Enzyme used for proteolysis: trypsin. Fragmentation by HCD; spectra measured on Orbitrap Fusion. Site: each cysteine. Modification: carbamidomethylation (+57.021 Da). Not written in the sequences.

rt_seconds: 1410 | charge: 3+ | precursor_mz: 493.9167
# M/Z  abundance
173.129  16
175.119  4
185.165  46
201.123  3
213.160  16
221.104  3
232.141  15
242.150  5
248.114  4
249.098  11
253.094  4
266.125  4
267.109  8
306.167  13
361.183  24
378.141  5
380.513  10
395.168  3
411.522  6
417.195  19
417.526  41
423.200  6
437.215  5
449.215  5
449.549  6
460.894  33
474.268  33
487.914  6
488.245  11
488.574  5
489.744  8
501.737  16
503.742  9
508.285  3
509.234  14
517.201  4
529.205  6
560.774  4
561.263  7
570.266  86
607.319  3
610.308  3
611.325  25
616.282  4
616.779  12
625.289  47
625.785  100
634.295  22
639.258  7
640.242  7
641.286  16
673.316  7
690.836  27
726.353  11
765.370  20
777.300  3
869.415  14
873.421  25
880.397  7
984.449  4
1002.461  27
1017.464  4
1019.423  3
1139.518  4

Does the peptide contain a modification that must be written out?
The answer is no.

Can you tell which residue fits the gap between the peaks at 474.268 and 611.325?
Difference 137.057, in line with histidine (H) (residue mass 137.059).

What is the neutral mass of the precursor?
1478.728 Da, which is the difference m/z − 1.00728 multiplied by 3.

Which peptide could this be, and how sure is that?
VLQHEFDHLEGR (0.99)

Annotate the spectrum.
y10-NH3++	625.785
y9++	570.266
y10-H2O++	625.289
a2	185.165
y11+++	460.894
y4	474.268
y11++	690.836
y8	1002.461
y5	611.325
y7	873.421
y3	361.183
y10++	634.295
b2	213.160
y8++	501.737
y2	232.141
b7	869.415
y5++	306.167
int. HE-H2O	249.098
y6	726.353
p-NH3+++	488.245
y9+++	380.513
b8++	503.742
int. HE	267.109
y9-H2O++	561.263
p-H2O+++	487.914
y10+++	423.200
int. HEFD	529.205
y7++	437.215
int. LQ	242.150
int. DH	253.094
y9	1139.518
int. QH	266.125
y1	175.119
y8-H2O	984.449
int. QHE	395.168
b5	607.319